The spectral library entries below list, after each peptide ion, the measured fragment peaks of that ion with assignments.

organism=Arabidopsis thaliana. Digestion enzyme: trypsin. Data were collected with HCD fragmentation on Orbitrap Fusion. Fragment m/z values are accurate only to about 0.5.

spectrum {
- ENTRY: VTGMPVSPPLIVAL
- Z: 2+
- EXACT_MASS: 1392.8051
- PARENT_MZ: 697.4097
- 201.04(308) (b2)
- 203.13(741) (y2)
- 213.11(271)
- 227.25(244)
- 229.26(318)
- 240.01(585)
- 258.07(445) (b3)
- 299.05(275)
- 302.18(289) (y3)
- 313.15(598)
- 327.00(268)
- 371.12(365) (b4-H2O)
- 389.10(333) (b4)
- 393.13(289)
- 421.39(515)
- 423.19(451)
- 428.07(263)
- 443.82(345)
- 455.26(229)
- 456.33(332)
- 458.81(254)
- 477.18(256)
- 494.99(236)
- 498.72(327)
- 509.50(421)
- 514.42(555)
- 520.26(503)
- 521.32(321)
- 524.31(313)
- 526.12(307)
- 537.36(223)
- 538.24(244)
- 551.21(308)
- 569.11(299)
- 583.65(432)
- 588.59(257)
- 591.35(500)
- 619.31(286)
- 625.12(250)
- 630.40(296)
- 652.38(288)
- 654.25(374)
- 655.13(364)
- 656.92(325)
- 669.20(229)
- 672.25(301) (b7)
- 673.35(266)
- 680.44(246)
- 688.65(435) (prec-H2O++)
- 704.52(490)
- 705.85(247)
- 762.30(259)
- 765.33(260)
- 769.48(226) (b8)
- 803.49(401)
- 804.25(240)
- 822.05(235)
- 889.24(258)
- 979.56(1000) (b10)
- 980.51(693) (b10 13C)
- 1027.69(238)
- 1092.60(871) (b11)
- 1093.59(987)
- 1094.75(355)
}
Assignment confidence: 0.98

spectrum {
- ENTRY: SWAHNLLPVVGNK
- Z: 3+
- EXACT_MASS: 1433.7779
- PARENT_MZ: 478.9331
- 209.06(120)
- 215.16(307)
- 226.16(64)
- 243.18(159) (y2-H2O)
- 244.07(83)
- 246.15(132) (a2)
- 252.06(73)
- 261.26(111) (y2)
- 274.17(98) (b2)
- 283.12(86)
- 296.18(102)
- 298.59(76)
- 307.37(402) (y6++)
- 318.24(299) (y3)
- 319.07(64)
- 323.17(123)
- 332.94(336)
- 341.38(625)
- 347.12(79)
- 355.04(71)
- 375.27(84)
- 389.45(187)
- 397.98(182)
- 408.19(78)
- 417.31(575) (y4)
- 418.34(169) (y4 13C)
- 436.29(120)
- 451.24(182) (b8-H2O++)
- 452.33(87)
- 468.27(65)
- 470.28(130)
- 482.19(81) (b4)
- 500.37(73)
- 516.30(185) (y5)
- 517.34(75) (y5 13C)
- 550.33(76) (b10-H2O++)
- 566.28(123)
- 567.21(58)
- 568.27(67) (a5)
- 578.28(61) (b5-H2O)
- 595.31(71)
- 596.24(392) (b5)
- 597.15(177) (b5 13C)
- 613.37(1000) (y6)
- 614.33(489) (y6 13C)
- 615.34(153)
- 623.38(68)
- 664.32(71)
- 681.29(176)
- 682.35(83)
- 691.30(83) (b6-H2O)
- 692.33(103)
- 709.33(644) (b6)
- 710.28(327) (b6 13C)
- 711.40(90)
- 713.30(492)
- 714.31(344)
- 715.31(92)
- 728.57(92)
- 822.48(114) (b7 or y8-NH3)
- 823.41(62)
- 824.38(61)
- 842.40(189)
- 843.39(128)
}
Assignment confidence: 0.99

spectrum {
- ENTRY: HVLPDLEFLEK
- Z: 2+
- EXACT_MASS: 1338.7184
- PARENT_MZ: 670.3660
- 209.10(1000) (a2)
- 209.98(96)
- 213.02(225)
- 215.09(196)
- 237.16(946) (b2)
- 243.08(77)
- 258.15(142) (y2-H2O)
- 276.18(126) (y2)
- 301.11(63)
- 326.16(113)
- 332.21(667) (b3-H2O)
- 332.70(73)
- 333.28(155)
- 350.26(280) (b3)
- 389.19(95) (y3)
- 417.38(91)
- 455.25(140)
- 456.24(60)
- 495.77(66) (y8++)
- 536.26(159) (y4)
- 537.45(71) (y4 13C)
- 548.15(84)
- 562.24(113) (b5)
- 570.95(62)
- 589.87(98)
- 593.34(65)
- 602.31(91) (y10++)
- 603.54(68)
- 606.69(59)
- 611.35(69)
- 621.39(148)
- 622.43(72)
- 647.33(79) (y5-H2O)
- 661.90(125)
- 663.60(98)
- 665.26(69) (y5)
- 675.45(140) (b6)
- 687.41(103)
- 715.44(163)
- 716.26(84)
- 720.83(72)
- 721.71(68)
- 777.40(65)
- 778.26(239)
- 779.41(81)
- 804.35(226) (b7)
- 805.41(96) (b7 13C)
- 811.46(103)
- 835.15(115)
- 844.49(120)
- 845.43(81)
- 883.44(66)
- 911.49(114)
- 927.34(69)
- 951.50(206) (b8)
- 990.50(781) (y8)
- 991.55(423) (y8 13C)
- 1039.55(60)
- 1064.63(63) (b9)
- 1103.62(905) (y9)
- 1104.65(464) (y9 13C)
- 1106.16(119)
- 1202.60(189) (y10)
- 1203.61(135) (y10 13C)
}
Assignment confidence: 0.99